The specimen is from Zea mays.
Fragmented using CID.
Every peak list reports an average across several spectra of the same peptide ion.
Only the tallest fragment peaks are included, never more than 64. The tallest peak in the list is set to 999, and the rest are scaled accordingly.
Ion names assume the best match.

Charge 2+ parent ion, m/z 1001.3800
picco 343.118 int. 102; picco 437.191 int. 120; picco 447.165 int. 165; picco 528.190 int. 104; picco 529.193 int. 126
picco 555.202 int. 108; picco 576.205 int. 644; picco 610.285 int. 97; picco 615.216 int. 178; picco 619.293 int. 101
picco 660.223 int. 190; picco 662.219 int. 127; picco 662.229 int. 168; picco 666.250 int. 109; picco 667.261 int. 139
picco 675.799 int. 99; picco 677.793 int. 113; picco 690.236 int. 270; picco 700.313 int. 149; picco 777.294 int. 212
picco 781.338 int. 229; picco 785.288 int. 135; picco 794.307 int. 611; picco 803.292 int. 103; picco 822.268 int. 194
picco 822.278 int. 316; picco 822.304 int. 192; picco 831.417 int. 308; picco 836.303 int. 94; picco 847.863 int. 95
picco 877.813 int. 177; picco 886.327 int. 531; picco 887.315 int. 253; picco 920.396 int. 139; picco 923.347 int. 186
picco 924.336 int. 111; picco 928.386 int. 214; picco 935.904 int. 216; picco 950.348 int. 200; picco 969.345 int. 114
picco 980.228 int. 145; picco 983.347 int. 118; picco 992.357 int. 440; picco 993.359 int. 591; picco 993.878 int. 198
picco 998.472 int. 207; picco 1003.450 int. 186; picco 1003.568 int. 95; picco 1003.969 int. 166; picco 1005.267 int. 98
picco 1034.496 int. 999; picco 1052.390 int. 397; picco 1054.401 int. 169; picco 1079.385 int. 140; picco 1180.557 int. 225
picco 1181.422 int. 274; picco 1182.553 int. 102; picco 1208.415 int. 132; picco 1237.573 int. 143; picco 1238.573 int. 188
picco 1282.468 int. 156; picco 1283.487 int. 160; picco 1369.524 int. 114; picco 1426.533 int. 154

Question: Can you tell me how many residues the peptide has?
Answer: Peptide length = 18 residues.

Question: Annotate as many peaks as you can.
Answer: 666.250 -> y6, 794.307 -> y7 +Q, 923.347 -> y8 +E, 1052.390 -> y9 +E, 1181.422 -> y10 +E, 1282.468 -> y11 +T, 1369.524 -> y12 +S, 1426.533 -> y13 +G, 886.327 -> y16^2 +SEE, 447.165 -> b4, 576.205 -> b5 +E, 950.348 -> b9, 1079.385 -> b10 +E, 1208.415 -> b11 +E, 777.294 -> y7-NH3, 877.813 -> y16-NH3^2, 615.216 -> b6-H2O, 803.292 -> b8-H2O, 992.357 -> precursor-H2O^2, 924.336 -> y8 iso1, 1283.487 -> y11 iso1

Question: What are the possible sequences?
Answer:
- TESEEGSTEEEQDDDSSK (99%)